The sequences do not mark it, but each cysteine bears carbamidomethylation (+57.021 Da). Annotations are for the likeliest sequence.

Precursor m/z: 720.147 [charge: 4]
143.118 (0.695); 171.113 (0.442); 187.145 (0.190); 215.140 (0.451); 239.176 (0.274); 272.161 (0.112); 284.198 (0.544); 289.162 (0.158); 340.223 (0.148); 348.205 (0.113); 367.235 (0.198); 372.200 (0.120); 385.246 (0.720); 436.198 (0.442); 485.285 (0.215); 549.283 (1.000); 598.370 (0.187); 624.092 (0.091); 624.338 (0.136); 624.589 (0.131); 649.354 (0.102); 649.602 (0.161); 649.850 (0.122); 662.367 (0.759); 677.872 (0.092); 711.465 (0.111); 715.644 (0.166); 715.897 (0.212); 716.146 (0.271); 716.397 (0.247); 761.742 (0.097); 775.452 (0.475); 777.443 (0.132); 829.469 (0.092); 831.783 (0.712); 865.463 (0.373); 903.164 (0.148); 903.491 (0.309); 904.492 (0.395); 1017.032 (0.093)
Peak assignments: 289.162 [y2], 436.198 [y3], 549.283 [y4], 662.367 [y5], 775.452 [y6], 904.492 [y7], 1017.032 [y18^2+], 761.742 [y20^3+], 831.783 [y22^3+], 865.463 [y23^3+], 649.354 [y23^4+], 903.164 [y24^3+], 171.113 [b2], 284.198 [b3], 385.246 [b4], 372.200 [y3-64], 485.285 [y4-64], 598.370 [y5-64], 367.235 [b4-18], 143.118 [a2], 715.644 [p-18^4+], 715.897 [p-17^4+], 187.145 [internal-LT-28], 215.140 [internal-LT], 348.205 [internal-PLH], 649.602 [y23^4+ 13C], 649.850 [y23^4+ 13C2], 716.146 [p-17^4+ 13C], 716.397 [p-17^4+ 13C2], 903.491 [y24^3+ 13C]
Proposed sequence: GLLTPLHLAAGNRDSKDTLELLLM[Oxidation]NR (probable)
Formula: C124H213N37O39S
Monoisotopic mass: 2876.5542 Da
Explained intensity: 88%
Backbone bonds with an ion: 11 of 25
Order not shown by the fragments: G1-L2, P5-L6, H7-L8, A9-L19, N25-R26

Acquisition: The biological source of the sample is Homo sapiens. Digestion of the proteins employed trypsin. Peptides were fragmented with HCD.